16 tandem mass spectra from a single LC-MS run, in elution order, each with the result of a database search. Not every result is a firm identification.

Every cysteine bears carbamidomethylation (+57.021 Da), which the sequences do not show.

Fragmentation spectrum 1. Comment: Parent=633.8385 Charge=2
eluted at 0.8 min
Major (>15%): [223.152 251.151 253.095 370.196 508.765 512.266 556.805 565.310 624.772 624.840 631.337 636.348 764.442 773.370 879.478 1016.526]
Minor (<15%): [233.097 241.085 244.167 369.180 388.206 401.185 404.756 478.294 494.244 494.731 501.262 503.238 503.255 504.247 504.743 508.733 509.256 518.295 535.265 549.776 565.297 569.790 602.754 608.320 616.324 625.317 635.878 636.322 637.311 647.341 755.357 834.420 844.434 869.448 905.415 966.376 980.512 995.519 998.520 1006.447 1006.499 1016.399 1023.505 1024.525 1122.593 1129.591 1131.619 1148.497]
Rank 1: HIHDKPGTHPK (confident, 99%)
Elemental formula: C56H87N19O15
Theoretical neutral mass: 1265.6629 Da
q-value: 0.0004
Peak identities:
244.17  y2
636.35  y6
764.44  y7
879.48  y8
1016.53  y9
508.77  y9^2
1129.59  y10
565.31  y10^2
251.15  b2
388.21  b3
503.24  b4
631.34  b5
1023.51  b9
512.27  b9^2
998.52  y9-H2O
556.81  y10-NH3^2
370.20  b3-H2O
1006.50  b9-NH3
503.26  b9-H2O^2
223.15  a2
995.52  a9
624.84  precursor-H2O^2
625.32  precursor-NH3^2
253.10  int(HD)

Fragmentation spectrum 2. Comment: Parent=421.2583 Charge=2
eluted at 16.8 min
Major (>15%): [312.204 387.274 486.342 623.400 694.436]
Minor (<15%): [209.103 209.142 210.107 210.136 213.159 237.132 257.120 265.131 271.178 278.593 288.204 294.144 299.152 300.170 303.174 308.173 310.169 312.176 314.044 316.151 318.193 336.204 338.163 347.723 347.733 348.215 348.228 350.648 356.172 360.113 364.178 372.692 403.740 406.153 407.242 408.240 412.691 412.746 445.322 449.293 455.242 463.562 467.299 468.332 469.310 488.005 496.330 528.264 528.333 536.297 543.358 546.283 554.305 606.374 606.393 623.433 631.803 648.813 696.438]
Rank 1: FAHVVIR (tentative, 50%); FAHVVLR (tentative, 50%)
Leucine and isoleucine cannot be told apart here.
Peak identities (best match):
288.20  y2
387.27  y3
486.34  y4
623.40  y5
312.20  y5^2
694.44  y6
347.72  y6^2
356.17  b3
455.24  b4
554.31  b5
271.18  y2-NH3
468.33  y4-H2O
469.31  y4-NH3
606.37  y5-NH3
338.16  b3-H2O
536.30  b5-H2O
412.75  precursor-NH3^2
209.10  int(AH)
213.16  int(VI)
308.17  int(AHV)
336.20  int(HVV)
407.24  int(AHVV)

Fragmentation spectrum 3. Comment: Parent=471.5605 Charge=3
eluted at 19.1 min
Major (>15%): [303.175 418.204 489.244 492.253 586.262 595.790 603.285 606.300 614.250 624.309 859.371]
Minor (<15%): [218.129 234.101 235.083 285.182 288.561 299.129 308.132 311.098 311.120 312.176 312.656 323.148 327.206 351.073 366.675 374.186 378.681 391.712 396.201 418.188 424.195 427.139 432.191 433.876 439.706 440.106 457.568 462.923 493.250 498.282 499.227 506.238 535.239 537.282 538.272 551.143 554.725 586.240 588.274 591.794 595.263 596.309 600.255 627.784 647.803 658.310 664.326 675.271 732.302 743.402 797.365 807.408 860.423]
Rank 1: TANHISWNADGAR (confident, 99%)
Elemental formula: C59H89N21O20
Theoretical neutral mass: 1411.6593 Da
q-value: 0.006
Peak identities:
303.18  y3
418.20  y4
489.24  y5
603.29  y6
424.20  b4
537.28  b5
624.31  b6
312.66  b6^2
586.26  y6-NH3
859.37  y8-NH3
647.80  y12-NH3^2
606.30  b6-H2O
396.20  a4
323.15  int(ANH)

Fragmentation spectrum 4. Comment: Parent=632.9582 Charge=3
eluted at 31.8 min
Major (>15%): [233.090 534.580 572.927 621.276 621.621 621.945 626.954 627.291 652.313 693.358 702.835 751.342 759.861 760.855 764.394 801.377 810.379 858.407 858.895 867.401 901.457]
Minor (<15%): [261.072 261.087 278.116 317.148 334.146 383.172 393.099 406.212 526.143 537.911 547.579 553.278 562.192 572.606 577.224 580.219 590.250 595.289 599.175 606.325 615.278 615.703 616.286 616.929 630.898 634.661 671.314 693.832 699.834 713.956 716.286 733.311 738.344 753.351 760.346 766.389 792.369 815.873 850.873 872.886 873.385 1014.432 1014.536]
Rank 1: YNTNTCELHASSIGMAK (confident, 99%)
Elemental formula: C78H125N23O28S2
Theoretical neutral mass: 1895.8506 Da
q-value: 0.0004
Peak identities:
406.21  y4
606.33  y6
693.36  y7
764.39  y8
901.46  y9
1014.54  y10
652.31  y12^2
702.84  y13^2
759.86  y14^2
810.38  y15^2
867.40  y16^2
278.12  b2
693.83  y13-H2O^2
751.34  y14-NH3^2
801.38  y15-H2O^2
858.41  y16-H2O^2
858.90  y16-NH3^2
261.09  b2-NH3
577.22  b5-NH3
626.95  precursor-H2O^3
627.29  precursor-NH3^3
317.15  int(TNT)

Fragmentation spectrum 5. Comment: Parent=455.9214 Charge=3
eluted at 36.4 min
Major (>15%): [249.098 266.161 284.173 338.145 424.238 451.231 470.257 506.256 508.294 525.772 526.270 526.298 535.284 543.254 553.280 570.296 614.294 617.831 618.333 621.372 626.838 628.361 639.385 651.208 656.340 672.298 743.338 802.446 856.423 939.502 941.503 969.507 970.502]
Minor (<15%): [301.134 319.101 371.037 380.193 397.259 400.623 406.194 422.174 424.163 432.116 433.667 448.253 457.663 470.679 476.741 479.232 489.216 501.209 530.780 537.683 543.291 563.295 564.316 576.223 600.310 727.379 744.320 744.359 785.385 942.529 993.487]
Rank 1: LLAEHYLELHK (confident, 99%)
Elemental formula: C64H100N16O17
Theoretical neutral mass: 1364.7452 Da
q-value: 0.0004
Peak identities:
284.17  y2
397.26  y3
526.30  y4
639.39  y5
802.45  y6
939.50  y7
470.26  y7^2
570.30  y9^2
626.84  y10^2
564.32  b5
727.38  b6
969.51  b8
266.16  y2-H2O
508.29  y4-H2O
621.37  y5-H2O
525.77  y8-H2O^2
526.27  y8-NH3^2
617.83  y10-H2O^2
618.33  y10-NH3^2
338.15  int(AEH)
380.19  int(ELH)
451.23  int(LAEH)
501.21  int(AEHY)
543.25  int(EHYL)

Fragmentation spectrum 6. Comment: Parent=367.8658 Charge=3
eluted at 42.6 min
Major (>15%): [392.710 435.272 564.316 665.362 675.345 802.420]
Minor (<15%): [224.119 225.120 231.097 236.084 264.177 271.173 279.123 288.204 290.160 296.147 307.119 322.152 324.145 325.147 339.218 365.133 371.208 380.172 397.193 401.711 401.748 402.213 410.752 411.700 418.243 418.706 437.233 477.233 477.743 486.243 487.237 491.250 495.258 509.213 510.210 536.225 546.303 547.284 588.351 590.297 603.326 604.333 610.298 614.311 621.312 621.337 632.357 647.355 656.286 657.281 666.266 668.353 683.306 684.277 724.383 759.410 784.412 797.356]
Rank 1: LWHTEFLR (confident, 99%)
Elemental formula: C53H76N14O12
Theoretical neutral mass: 1100.5767 Da
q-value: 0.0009
Peak identities:
288.20  y2
435.27  y3
564.32  y4
665.36  y5
802.42  y6
401.71  y6^2
437.23  b3
271.17  y2-NH3
418.24  y3-NH3
546.30  y4-H2O
547.28  y4-NH3
647.36  y5-H2O
784.41  y6-H2O
392.71  y6-H2O^2
486.24  y7-NH3^2
231.10  int(TE)
324.15  int(WH)
491.25  int(TEFL)

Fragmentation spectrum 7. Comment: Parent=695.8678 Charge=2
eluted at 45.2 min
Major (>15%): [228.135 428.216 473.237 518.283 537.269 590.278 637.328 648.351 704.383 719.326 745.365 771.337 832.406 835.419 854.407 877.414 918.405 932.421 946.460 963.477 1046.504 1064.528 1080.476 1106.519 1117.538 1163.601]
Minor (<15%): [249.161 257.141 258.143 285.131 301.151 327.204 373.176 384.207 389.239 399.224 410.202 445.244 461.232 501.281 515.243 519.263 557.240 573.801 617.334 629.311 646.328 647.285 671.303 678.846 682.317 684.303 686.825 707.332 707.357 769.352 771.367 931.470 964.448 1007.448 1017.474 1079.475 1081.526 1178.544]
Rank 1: VQVTQMSVELEK (confident, 99%)
Elemental formula: C59H103N15O21S
Theoretical neutral mass: 1389.7174 Da
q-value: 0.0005
Peak identities:
389.24  y3
518.28  y4
704.38  y6
835.42  y7
963.48  y8
1064.53  y9
1163.60  y10
646.33  y11^2
228.14  b2
327.20  b3
258.14  y2-H2O
946.46  y8-NH3
473.24  y8-H2O^2
1046.50  y9-H2O
637.33  y11-H2O^2
Probable co-eluting peptide: HFVMMPEAMAAR, charge 2, m/z 695.83; its peaks: b4 515.24, y7 745.37, y9 1007.45, y10 1106.52

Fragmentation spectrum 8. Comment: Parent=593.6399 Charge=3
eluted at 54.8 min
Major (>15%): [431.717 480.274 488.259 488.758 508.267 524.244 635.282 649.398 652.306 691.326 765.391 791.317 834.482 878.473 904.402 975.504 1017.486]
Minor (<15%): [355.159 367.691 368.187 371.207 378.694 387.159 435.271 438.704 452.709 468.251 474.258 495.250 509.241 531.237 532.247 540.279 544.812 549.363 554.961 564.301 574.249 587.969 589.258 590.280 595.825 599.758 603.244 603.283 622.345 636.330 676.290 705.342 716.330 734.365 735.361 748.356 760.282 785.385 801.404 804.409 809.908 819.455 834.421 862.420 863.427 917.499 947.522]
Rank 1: LYPTQMQIITGANGSGK (fairly confident, 90%)
Elemental formula: C77H127N21O25S
Theoretical neutral mass: 1777.9033 Da
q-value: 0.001
Peak identities:
590.28  y7
691.33  y8
804.41  y9
917.50  y10
734.37  b6
862.42  b7
975.50  b8
716.33  b6-H2O
587.97  precursor-NH3^3

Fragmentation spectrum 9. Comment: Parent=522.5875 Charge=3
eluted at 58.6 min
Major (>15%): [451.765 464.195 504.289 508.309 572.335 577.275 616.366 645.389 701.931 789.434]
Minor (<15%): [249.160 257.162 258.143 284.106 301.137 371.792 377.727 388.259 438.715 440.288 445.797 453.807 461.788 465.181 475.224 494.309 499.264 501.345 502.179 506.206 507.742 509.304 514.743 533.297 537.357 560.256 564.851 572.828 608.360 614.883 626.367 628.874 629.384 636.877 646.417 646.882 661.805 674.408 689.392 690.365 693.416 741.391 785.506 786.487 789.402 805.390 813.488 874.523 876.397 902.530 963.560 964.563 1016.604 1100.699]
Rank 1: YYHIPSDWLM[Oxidation]PK (fairly confident, 90%)
Elemental formula: C75H104N16O19S
Theoretical neutral mass: 1564.7384 Da
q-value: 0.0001
Peak identities:
504.29  y4
690.37  y5
805.39  y6
464.20  b3
577.28  b4
876.40  b7
661.81  b10^2
440.29  y4-CH4SO
626.37  y5-CH4SO
741.39  y6-CH4SO

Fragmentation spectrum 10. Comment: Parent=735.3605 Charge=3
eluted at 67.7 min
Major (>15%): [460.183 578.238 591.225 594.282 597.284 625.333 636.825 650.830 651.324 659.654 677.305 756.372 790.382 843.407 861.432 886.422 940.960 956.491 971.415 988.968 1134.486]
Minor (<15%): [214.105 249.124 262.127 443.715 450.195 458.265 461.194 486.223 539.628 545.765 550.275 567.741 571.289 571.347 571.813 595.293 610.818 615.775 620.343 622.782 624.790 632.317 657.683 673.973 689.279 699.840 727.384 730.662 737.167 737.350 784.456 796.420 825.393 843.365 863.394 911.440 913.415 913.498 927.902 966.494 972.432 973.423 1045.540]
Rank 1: NLPPEYSDKDLAALVEGCGR (fairly confident, 90%)
Elemental formula: C94H150N26O33S
Theoretical neutral mass: 2203.0579 Da
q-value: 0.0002
Peak identities:
578.24  y5
677.31  y6
790.38  y7
861.43  y8
1045.54  y10
988.97  y18^2
659.65  y18^3
843.41  y8-H2O
737.35  y14-NH3^2
689.28  int(PPEYSD)

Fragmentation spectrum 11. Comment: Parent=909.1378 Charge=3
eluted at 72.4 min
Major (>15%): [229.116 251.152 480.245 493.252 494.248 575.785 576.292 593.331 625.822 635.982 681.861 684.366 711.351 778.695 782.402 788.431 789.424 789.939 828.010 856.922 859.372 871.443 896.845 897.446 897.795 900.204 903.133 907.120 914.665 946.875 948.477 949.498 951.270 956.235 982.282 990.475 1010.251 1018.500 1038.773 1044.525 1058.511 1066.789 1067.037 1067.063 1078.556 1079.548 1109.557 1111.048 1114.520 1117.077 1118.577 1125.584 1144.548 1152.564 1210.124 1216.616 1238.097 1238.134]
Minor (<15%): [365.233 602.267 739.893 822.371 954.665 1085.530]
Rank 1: LHGGQPANFLDVGGGVKEEQVLDAFK (fairly confident, 90%)
Elemental formula: C122H189N33O38
Theoretical neutral mass: 2724.3871 Da
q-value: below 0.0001
Peak identities:
480.25  y4
593.33  y5
949.50  y8
1078.56  y9
681.86  y12^2
788.43  y15^2
1117.08  y21^2
1238.13  y24^2
871.44  y25^3
251.15  b2
493.25  b5
575.79  b11^2
1067.04  b21^2
1216.62  b24^2
1018.50  b10-NH3
1058.51  b21-NH3^2
903.13  precursor-H2O^3
576.29  b11^2+i

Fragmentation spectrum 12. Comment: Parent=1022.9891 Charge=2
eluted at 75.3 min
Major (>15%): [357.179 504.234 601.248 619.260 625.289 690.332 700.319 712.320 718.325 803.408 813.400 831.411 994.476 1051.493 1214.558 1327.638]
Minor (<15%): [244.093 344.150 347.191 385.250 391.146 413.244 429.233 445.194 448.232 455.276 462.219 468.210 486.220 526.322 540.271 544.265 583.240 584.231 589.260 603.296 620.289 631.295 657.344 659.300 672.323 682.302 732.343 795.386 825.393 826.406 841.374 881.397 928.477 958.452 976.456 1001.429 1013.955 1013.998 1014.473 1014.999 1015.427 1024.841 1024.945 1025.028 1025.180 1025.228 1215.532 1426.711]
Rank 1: SSSLEDVIYPELSYEDAK (confident, 98%)
Elemental formula: C90H137N19O35
Theoretical neutral mass: 2043.9524 Da
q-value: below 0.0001
Peak identities:
462.22  y4
625.29  y5
712.32  y6
825.39  y7
1051.49  y9
1214.56  y10
1327.64  y11
1426.71  y12
504.23  b5
619.26  b6
718.33  b7
831.41  b8
994.48  b9
445.19  y4-NH3
244.09  b3-H2O
357.18  b4-H2O
486.22  b5-H2O
601.25  b6-H2O
700.32  b7-H2O
813.40  b8-H2O
976.46  b9-H2O
690.33  a7
1014.47  precursor-NH3^2

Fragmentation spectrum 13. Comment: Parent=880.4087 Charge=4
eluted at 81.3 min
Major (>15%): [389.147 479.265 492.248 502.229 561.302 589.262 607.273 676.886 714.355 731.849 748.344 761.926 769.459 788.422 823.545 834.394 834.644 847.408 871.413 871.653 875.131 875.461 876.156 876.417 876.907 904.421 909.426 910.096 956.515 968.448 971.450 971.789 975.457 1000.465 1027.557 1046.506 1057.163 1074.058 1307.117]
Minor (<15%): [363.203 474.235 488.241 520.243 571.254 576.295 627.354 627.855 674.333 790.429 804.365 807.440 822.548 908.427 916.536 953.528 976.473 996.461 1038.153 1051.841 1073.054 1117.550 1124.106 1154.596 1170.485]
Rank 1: EGYGLSWNPNASGHILSASDDHTICFWNIEK (fairly confident, 90%)
Elemental formula: C156H224N42O50S
Theoretical neutral mass: 3517.5997 Da
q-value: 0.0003
Peak identities:
996.46  y7
674.33  y10^2
731.85  y11^2
968.45  y16^2
871.41  y23^3
909.43  y24^3
1000.47  y26^3
1038.15  y27^3
1057.16  y28^3
520.24  b5
607.27  b6
971.45  b19^2
389.15  b4-H2O
502.23  b5-H2O
589.26  b6-H2O
492.25  a5
876.16  precursor-NH3^4

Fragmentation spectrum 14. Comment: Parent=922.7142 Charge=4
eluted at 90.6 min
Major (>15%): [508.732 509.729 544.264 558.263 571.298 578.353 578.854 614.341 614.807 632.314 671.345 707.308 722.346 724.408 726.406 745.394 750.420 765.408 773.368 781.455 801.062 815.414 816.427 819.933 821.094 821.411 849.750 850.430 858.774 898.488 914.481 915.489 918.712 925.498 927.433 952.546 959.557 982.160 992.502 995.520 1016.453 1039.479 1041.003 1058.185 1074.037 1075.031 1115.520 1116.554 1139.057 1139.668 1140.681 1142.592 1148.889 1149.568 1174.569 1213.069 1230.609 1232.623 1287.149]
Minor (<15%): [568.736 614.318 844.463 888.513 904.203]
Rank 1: LGDKETENEVILAENDILHHEFPEAVLDCLPK (fairly confident, 90%)
Elemental formula: C162H255N41O55S
Theoretical neutral mass: 3686.8138 Da
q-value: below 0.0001
Peak identities:
632.31  y5
745.39  y6
844.46  y7
915.49  y8
571.30  y10^2
1074.04  y18^2
1230.61  y21^2
1287.15  y22^2
773.37  b7
1016.45  b9
508.73  b9^2
1115.52  b10
558.26  b10^2
614.81  b11^2
671.35  b12^2
849.75  b22^3
1148.89  b30^3
898.49  y8-NH3

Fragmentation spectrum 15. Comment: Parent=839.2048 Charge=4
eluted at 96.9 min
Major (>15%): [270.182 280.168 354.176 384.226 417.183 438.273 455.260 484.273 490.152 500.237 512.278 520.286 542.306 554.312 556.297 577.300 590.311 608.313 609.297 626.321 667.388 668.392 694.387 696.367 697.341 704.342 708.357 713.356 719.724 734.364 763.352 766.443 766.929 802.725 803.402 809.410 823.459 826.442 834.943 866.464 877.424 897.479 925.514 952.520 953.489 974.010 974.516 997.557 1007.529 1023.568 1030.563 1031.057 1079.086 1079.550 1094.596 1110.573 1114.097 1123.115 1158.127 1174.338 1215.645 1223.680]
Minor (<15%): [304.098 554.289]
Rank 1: NVASLGGNIVNASPISDVNPVLQAADAVLELHR (fairly confident, 90%)
Elemental formula: C145H241N43O48
Theoretical neutral mass: 3352.7739 Da
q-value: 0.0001
Peak identities:
554.31  y4
667.39  y5
766.44  y6
952.52  y8
1023.57  y9
512.28  y9^2
1094.60  y10
823.46  y15^2
974.01  y18^2
1030.56  y19^2
1079.09  y20^2
719.72  y20^3
1158.13  y22^2
713.36  b8
826.44  b9
925.51  b10
1110.57  b12
1114.10  y21-NH3^2
354.18  b4-H2O
809.41  b9-NH3
834.94  precursor-NH3^4
384.23  int(GNIV)
438.27  int(PVLQ)
1031.06  y19^2+i

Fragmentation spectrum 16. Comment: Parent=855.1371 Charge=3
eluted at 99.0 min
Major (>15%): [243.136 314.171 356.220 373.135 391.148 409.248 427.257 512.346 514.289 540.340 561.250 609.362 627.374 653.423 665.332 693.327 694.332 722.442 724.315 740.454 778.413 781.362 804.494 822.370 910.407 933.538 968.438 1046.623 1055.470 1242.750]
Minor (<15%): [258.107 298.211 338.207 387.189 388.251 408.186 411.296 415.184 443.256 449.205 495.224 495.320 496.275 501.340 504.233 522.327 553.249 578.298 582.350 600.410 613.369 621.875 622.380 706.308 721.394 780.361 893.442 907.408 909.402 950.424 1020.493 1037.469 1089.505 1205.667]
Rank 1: AELATEEYVTLTPVLEGFVILQK (fairly confident, 90%)
Elemental formula: C119H191N25O37
Theoretical neutral mass: 2562.3833 Da
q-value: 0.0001
Peak identities:
388.25  y3
501.34  y4
600.41  y5
804.49  y7
933.54  y8
1046.62  y9
1242.75  y11
621.88  y11^2
314.17  b3
907.41  b8
613.37  y11-NH3^2
1089.51  b10-H2O
622.38  y11^2+i

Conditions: Species of origin: Adineta vaga. The sample: material: whole animal soluble protein extract. The enzyme used for digestion was trypsin. The mass spectrometer used for acquisition was timsTOF Pro.